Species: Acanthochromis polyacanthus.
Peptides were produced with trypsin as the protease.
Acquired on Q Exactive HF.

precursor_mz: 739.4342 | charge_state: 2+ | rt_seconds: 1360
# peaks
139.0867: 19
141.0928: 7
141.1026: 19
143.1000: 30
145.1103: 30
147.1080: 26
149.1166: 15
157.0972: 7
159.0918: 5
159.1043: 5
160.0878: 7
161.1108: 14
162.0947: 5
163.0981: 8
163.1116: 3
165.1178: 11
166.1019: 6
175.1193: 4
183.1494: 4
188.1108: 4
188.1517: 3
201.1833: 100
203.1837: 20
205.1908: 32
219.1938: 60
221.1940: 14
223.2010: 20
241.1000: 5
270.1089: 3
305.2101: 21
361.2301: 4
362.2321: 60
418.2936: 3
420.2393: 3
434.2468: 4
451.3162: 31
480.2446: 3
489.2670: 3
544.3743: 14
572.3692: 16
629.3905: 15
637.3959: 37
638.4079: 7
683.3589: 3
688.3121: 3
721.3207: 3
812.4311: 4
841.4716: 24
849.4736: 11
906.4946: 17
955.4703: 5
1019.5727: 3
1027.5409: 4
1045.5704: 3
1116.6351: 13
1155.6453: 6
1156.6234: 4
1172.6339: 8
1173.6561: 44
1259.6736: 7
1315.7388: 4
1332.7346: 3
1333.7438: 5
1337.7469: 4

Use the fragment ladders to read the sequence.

With a charge of 2+, the precursor at m/z 739.4342 amounts to 1476.854 Da as a neutral molecule.

y ions read from the C-terminal end; the starting point is water plus a proton (19.018):
y1 451.3162: +432.2984 = K(+304.21)
y2 637.3959: +186.0797 = W
y4 849.4736: +212.0777 = a gap that may be D + P (this step gives no order)
y5 906.4946: +57.0210 = G
y6 1019.5727: +113.0781 = L/I
y7 1116.6351: +97.0624 = P
Interval from the last y ion to the full peptide (MH+): 361.23 = G with the terminal +304.21

The b series is read from the N-terminus and starts from a proton (1.007):
b1 362.2321: +361.2248 = G with the terminal +304.21
b3 572.3692: +210.1371 = a gap that may be L/I + P (this step gives no order)
b4 629.3905: +57.0213 = G
b6 841.4716: +212.0811 = a gap that may be D + P (this step gives no order)
b7 1027.5409: +186.0693 = W
Going from the last b ion to the whole peptide (MH+ minus water): 432.31 = K(+304.21)

The steps fix (itraq8)-GPLG(212.0811 Da)WK(itraq8), where a mass stands for residues that they leave open. Leu and Ile weigh the same, so both are written L.

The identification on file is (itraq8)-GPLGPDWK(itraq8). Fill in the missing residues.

Gap 212.0811 -> PD (212.080)
Peptide mass: 1476.855 Da (calculated).

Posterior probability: 0.99
Peak assignments: y1+ at 451.3162, y2+ at 637.3959, y4+ at 849.4736, y5+ at 906.4946, y6+ at 1019.5727, y7+ at 1116.6351, b1+ at 362.2321, b3+ at 572.3692, b4+ at 629.3905, b6+ at 841.4716, b7+ at 1027.5409, a3+ at 544.3743, internal GPD at 270.1089, internal PLGPD at 480.2446, immonium W at 159.0918, intact tag at 305.2101